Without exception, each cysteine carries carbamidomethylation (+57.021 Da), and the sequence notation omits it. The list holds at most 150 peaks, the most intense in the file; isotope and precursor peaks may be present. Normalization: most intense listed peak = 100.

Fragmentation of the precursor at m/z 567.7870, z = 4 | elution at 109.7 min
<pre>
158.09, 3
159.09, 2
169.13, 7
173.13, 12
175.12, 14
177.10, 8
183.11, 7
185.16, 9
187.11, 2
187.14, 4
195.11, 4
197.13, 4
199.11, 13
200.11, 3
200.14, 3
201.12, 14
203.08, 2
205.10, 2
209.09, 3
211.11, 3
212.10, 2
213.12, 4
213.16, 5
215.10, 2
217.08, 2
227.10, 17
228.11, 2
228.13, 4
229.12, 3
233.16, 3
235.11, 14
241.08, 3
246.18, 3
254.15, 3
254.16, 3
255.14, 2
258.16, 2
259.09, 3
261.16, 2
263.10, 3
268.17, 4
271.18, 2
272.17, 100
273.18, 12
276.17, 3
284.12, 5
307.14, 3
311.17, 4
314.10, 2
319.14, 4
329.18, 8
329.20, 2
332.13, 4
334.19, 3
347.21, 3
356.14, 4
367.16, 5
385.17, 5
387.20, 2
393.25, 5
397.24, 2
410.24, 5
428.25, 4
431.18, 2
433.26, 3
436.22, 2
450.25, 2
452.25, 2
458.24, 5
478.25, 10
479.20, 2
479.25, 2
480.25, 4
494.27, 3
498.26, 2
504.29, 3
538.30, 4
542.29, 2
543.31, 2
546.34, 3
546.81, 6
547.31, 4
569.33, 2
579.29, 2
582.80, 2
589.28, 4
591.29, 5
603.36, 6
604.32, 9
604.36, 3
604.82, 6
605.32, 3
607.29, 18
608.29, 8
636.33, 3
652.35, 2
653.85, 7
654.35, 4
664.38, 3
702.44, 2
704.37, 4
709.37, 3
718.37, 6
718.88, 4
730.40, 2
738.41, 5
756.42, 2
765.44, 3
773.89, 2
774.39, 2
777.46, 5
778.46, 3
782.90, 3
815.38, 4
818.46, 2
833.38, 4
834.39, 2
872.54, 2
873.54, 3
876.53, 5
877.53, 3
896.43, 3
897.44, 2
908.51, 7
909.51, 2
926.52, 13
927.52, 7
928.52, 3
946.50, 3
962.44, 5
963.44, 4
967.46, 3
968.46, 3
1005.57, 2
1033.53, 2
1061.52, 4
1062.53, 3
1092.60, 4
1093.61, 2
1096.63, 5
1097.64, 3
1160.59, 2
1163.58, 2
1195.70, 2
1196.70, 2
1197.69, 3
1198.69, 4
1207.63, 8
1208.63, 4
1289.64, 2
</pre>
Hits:
- KFAMEPEEVDSEVLRDFVK	0.99
Mods: none; Monoisotopic mass: 2267.1144 Da; Error: +2.0 ppm; Intensity explained: 27%; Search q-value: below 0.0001; Order not fixed by the main ion series: K1-F2, R15-D16
Peaks accounted for: y3^2 (197.13) | y2 (246.18) | b2-18 (258.16) | b2 (276.17) | b3-18 (329.20) | int. AME (332.13) | b3 (347.21) | int. EPE (356.14) | y3 (393.25) | int. EVDS (431.18) | a4 (450.25) | b4 (478.25) | int. FAME (479.20) | b4+i (479.25) | y9-17^2 (538.30) | y9^2 (546.81) | y9^2+i (547.31) | a5 (579.29) | b5-18 (589.28) | y10^2 (604.32) | y10^2+i (604.82) | y10^2+2i (605.32) | b5 (607.29) | b5+i (608.29) | y11^2 (653.85) | y11^2+i (654.35) | y5 (664.38) | y12-18^2 (709.37) | y12^2 (718.37) | y12^2+i (718.88) | y13-18^2 (773.89) | y13-18^2+i (774.39) | y6 (777.46) | y6+i (778.46) | y13^2 (782.90) | b7-18 (815.38) | b7 (833.38) | b7+i (834.39) | y7 (876.53) | y7+i (877.53) | y8 (1005.57) | b18^2 (1061.52) | y9 (1092.60) | y9+i (1093.61) | y10 (1207.63) | y10+i (1208.63)

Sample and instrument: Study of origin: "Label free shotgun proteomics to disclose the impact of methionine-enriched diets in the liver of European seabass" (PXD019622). Species: Dicentrarchus labrax. Sample details: material: liver; time: 85 days of feeding. Protease: trypsin. Data acquired on Q Exactive.